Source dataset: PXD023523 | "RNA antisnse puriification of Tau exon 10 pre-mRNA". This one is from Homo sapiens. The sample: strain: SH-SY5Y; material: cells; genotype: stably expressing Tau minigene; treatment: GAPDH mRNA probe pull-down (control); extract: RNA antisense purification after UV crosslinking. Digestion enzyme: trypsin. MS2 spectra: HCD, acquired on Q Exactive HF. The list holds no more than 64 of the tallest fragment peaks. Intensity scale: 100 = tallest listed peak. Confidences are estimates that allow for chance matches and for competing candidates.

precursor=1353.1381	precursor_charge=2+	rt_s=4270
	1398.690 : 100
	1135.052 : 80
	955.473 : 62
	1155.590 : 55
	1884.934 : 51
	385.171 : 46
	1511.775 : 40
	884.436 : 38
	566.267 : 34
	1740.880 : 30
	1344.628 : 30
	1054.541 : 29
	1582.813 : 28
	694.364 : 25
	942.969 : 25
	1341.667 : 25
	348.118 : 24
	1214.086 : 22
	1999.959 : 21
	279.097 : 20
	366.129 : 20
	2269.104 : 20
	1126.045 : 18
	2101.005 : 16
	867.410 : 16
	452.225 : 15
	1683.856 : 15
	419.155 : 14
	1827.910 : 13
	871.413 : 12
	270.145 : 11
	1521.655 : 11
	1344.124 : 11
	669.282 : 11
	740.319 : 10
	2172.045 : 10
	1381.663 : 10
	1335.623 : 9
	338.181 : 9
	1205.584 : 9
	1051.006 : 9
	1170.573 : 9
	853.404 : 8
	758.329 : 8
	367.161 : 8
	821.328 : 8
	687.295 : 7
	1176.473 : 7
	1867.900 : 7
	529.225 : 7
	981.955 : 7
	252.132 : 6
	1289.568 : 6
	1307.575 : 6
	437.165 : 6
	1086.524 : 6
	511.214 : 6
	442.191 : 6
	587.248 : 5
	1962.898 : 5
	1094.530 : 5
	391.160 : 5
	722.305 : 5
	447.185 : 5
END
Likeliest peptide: YDSAPATDGSGTALGWTVAW(kyn)KNNYR
Certainty: 0.90
Molecular formula: C119H173N33O40
Monoisotopic mass: 2704.2518 Da
Bonds covered: 22 of 24
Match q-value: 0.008
Protein: Streptavidin (P22629)
Position in protein: 84-108
Neutral mass: 2704.262 Da
Matched peaks: 338.181 y2 | 452.225 y3 | 566.267 y4 | 694.364 y5 | 884.436 y6 | 955.473 y7 | 1054.541 y8 | 1155.590 y9 | 1341.667 y10 | 1398.690 y11 | 1511.775 y12 | 1582.813 y13 | 1683.856 y14 | 1740.880 y15 | 1827.910 y16 | 1884.934 y17 | 942.969 y17++ | 1999.959 y18 | 2101.005 y19 | 1051.006 y19++ | 2172.045 y20 | 1086.524 y20++ | 2269.104 y21 | 1135.052 y21++ | 1170.573 y22++ | 1214.086 y23++ | 279.097 b2 | 366.129 b3 | 437.165 b4 | 821.328 b8 | 1307.575 b14 | 867.410 y6-NH3 | 1381.663 y11-NH3 | 1867.900 y17-NH3 | 1126.045 y21-H2O++ | 348.118 b3-H2O | 419.155 b4-H2O | 587.248 b6-H2O | 1176.473 b13-H2O | 1289.568 b14-H2O | 1344.124 precursor-H2O++ | 1344.628 precursor-NH3++ | 252.132 PAT-H2O internal | 270.145 PAT internal | 385.171 PATD internal | 442.191 PATDG internal | 529.225 PATDGS internal